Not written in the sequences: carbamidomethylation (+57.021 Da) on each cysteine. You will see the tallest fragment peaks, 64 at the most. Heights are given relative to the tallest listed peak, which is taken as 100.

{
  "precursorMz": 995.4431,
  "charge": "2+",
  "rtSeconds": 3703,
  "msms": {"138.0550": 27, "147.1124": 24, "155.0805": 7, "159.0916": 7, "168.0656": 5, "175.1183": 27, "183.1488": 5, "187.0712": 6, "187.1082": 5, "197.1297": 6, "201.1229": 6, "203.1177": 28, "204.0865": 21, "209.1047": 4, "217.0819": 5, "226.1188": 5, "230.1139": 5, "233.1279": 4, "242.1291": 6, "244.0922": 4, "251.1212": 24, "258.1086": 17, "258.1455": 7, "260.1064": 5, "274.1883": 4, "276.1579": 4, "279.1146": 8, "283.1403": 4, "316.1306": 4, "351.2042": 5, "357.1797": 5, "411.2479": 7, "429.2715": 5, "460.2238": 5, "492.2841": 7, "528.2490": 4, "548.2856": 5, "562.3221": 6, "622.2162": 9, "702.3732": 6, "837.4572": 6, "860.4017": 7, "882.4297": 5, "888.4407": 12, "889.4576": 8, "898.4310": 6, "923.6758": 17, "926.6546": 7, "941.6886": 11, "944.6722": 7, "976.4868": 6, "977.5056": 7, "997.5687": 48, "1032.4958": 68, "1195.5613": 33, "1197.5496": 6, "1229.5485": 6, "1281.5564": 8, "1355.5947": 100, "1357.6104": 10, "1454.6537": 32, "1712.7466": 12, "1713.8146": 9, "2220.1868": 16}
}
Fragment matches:
- 159.0916: imm(W)
- 175.1183: y1
- 187.0712: GE internal
- 251.1212: a2
- 258.1086: AGE internal
- 260.1064: VC internal
- 274.1883: y2
- 279.1146: b2
- 411.2479: y3
- 702.3732: y5
- 888.4407: y6
- 1032.4958: y8
- 1195.5613: y9
- 1355.5947: y10
- 1454.6537: y11
Sequence: FMAGEVCYGSWYQHVR
Chance of being right: 0.99
Molecular formula: C90H124N24O24S2 | Calculated monoisotopic mass: 1988.8662 Da | Measured neutral mass: 1988.872 Da | Order taken from the database: F1-M2, A3-E5, G9-S10, Y12-Q13

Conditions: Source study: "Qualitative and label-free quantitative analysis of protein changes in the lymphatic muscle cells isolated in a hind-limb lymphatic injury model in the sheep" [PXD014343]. Sample from Ovis aries. Sample details: material: primary lymphatic muscle cells (cultured); medium: DMEM high glucose with 10% fetal bovine serum; pooling: cells pooled from three sheep by leg of origin. The protease here was trypsin. Data acquired on Q Exactive.